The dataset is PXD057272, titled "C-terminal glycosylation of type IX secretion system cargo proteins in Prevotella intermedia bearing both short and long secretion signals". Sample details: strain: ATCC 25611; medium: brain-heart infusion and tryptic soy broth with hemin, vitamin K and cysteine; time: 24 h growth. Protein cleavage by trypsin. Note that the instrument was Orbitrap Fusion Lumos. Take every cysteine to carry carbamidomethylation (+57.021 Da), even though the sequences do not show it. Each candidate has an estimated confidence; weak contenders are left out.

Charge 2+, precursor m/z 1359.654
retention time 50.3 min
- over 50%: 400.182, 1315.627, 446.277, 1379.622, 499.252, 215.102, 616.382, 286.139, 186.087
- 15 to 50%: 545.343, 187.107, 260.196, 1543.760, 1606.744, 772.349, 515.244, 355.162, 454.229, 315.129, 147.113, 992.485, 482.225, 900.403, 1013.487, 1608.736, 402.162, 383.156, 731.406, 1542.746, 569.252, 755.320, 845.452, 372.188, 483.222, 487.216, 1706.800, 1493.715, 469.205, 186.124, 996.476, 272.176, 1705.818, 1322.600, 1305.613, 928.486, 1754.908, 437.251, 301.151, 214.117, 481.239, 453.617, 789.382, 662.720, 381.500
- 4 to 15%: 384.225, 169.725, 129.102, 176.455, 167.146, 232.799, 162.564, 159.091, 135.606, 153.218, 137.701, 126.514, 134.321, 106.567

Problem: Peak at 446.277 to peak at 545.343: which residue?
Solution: Observed 99.066, residue mass 99.068, matched to valine (V).

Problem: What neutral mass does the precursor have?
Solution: 2717.293 Da. Working: subtract the proton mass 1.00728 from the m/z, then multiply by 2.

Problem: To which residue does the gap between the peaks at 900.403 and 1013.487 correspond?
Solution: gap=113.084; residue=leucine or isoleucine (L/I); residue mass=113.084

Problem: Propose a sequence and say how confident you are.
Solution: DVANVSGEQIVNIGSQDM[+15.9949]NDAVWLK
Est. probability: 99%
Runners-up: none close

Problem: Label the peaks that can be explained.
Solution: y1 (147.113); y2 (260.196); y3 (446.277); y4 (545.343); y5 (616.382); y6 (731.406); y7 (845.452); y8 (992.485); y11 (1322.600); y12 (1379.622); y14 (1606.744); y15 (1705.818); b2 (215.102); b3 (286.139); b4 (400.182); b5 (499.252); b8 (772.349); b9 (900.403); b10 (1013.487); y1-H2O (129.102); y8-CH4SO (928.486); y12-CH4SO (1315.627); y14-CH4SO (1542.746); y16-CH4SO (1754.908); b4-NH3 (383.156); b5-H2O (481.239); b5-NH3 (482.225); b6-NH3 (569.252); b8-NH3 (755.320); a2 (187.107); a4 (372.188); internal AN (186.087); internal NV-CO (186.124); internal NV (214.117); internal NVS (301.151); internal GEQ (315.129); internal VANV (384.225); internal SGEQ (402.162); imm W (159.091); y14-CH4SO M+1 (1543.760)

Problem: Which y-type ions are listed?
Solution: y1, y2, y3, y4, y5, y6, y7, y8, y11, y12, y14 and y15.